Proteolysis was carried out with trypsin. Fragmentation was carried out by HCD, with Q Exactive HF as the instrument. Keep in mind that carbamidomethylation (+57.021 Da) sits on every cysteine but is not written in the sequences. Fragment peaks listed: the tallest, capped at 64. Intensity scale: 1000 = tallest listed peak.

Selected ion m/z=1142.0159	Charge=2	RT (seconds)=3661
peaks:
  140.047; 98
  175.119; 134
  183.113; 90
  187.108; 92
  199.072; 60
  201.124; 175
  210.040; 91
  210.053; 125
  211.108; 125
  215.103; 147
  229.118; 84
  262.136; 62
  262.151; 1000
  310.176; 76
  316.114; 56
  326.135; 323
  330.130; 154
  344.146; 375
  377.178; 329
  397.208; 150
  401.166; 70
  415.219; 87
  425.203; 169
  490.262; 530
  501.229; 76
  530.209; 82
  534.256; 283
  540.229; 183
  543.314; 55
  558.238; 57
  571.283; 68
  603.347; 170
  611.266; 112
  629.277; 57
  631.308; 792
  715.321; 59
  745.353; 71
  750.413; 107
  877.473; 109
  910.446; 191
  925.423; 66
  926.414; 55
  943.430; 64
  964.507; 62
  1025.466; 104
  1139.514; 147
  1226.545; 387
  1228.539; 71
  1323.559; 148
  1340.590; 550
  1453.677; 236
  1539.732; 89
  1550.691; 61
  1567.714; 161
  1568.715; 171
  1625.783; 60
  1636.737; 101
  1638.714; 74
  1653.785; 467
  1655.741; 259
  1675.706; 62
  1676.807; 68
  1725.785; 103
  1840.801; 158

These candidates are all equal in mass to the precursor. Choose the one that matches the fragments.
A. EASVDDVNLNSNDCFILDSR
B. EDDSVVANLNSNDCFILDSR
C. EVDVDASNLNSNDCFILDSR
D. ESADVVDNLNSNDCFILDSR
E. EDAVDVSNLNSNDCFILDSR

EVDVDASNLNSNDCFILDSR, option C. Number of matched b and y ions: 14 for A, 14 for B, 20 for C, 14 for D and 17 for E.

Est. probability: 99%
Peaks accounted for: 175.119 (y1) | 187.108 (int(VD-CO)) | 201.124 (a2) | 211.108 (b2-H2O) | 215.103 (int(VD)) | 229.118 (b2) | 262.151 (y2) | 326.135 (b3-H2O) | 330.130 (int(DVD)) | 344.146 (b3) | 377.178 (y3) | 401.166 (int(DVDA)) | 425.203 (b4-H2O) | 490.262 (y4) | 540.229 (b5-H2O) | 558.238 (b5) | 603.347 (y5) | 611.266 (b6-H2O) | 629.277 (b6) | 750.413 (y6) | 910.446 (y7) | 925.423 (b9-H2O) | 926.414 (b9-NH3) | 943.430 (b9) | 1025.466 (y8) | 1139.514 (y9) | 1226.545 (y10) | 1323.559 (y11-NH3) | 1340.590 (y11) | 1453.677 (y12) | 1550.691 (y13-NH3) | 1567.714 (y13) | 1568.715 (y13 iso1) | 1636.737 (y14-H2O) | 1725.785 (y15) | 1840.801 (y16)